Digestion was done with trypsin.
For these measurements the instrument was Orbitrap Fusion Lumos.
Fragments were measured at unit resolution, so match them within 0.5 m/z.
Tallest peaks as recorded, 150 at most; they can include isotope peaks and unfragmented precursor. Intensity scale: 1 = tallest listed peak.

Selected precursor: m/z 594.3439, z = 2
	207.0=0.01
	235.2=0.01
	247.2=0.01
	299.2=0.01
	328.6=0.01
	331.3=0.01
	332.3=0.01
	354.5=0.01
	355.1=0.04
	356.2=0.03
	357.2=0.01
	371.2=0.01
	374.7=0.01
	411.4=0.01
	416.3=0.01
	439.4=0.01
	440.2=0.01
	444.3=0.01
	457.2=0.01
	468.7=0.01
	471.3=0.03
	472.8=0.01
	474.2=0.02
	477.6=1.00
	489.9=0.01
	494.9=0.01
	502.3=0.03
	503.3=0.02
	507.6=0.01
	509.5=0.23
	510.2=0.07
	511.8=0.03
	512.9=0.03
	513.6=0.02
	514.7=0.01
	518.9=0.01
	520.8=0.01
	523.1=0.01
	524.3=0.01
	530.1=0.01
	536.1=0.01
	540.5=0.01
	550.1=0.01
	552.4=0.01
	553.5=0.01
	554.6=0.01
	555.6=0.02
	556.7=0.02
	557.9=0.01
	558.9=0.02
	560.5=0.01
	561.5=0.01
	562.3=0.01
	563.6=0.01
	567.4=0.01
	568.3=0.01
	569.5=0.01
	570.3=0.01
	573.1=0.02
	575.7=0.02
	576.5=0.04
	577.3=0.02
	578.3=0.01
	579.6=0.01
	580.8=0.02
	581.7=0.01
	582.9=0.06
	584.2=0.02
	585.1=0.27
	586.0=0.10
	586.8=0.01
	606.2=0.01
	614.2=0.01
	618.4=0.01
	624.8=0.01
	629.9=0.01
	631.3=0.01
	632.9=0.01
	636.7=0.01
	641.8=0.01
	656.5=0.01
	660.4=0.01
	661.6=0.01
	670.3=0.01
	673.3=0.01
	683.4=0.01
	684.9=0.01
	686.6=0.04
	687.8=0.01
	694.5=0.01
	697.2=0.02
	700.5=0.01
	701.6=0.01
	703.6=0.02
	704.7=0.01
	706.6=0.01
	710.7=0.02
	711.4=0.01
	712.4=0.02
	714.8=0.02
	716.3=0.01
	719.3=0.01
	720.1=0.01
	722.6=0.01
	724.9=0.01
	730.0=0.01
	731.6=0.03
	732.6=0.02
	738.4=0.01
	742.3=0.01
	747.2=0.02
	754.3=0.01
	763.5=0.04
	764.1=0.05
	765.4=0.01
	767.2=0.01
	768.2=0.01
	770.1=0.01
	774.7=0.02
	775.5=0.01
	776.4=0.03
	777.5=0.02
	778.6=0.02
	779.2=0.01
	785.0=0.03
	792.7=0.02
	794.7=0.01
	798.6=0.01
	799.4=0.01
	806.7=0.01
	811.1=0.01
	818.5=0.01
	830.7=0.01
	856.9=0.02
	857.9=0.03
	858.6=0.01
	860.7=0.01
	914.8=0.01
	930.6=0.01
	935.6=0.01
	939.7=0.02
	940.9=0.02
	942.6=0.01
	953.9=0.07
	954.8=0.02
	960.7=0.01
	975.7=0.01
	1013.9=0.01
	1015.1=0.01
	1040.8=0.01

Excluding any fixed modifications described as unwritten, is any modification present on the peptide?
No, nothing to report.

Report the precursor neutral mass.
M = (m/z − 1.00728) × 2 = 1186.673 Da.

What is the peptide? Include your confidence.
YAPGIEIIGVR
Confidence: strong
Other candidates: -

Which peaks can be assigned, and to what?
686.6  y6
953.9  y9
477.6  y9^2
502.3  b5
585.1  parent-H2O^2
687.8  y6 M+1
954.8  y9 M+1

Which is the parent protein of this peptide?
Band 7 domain-containing protein (SELMODRAFT_227516, D8R202), residues 180 to 190; it is shared, with other genes numbering 1.

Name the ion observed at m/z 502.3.
mz=502.3; ion=b5; description=the first 5 residues (YAPGI), charge 1+

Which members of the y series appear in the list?
y6 and y9.

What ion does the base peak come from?
The peak at m/z 477.6 is the ion y9^2, which here means the last 9 residues (PGIEIIGVR), charge 2+.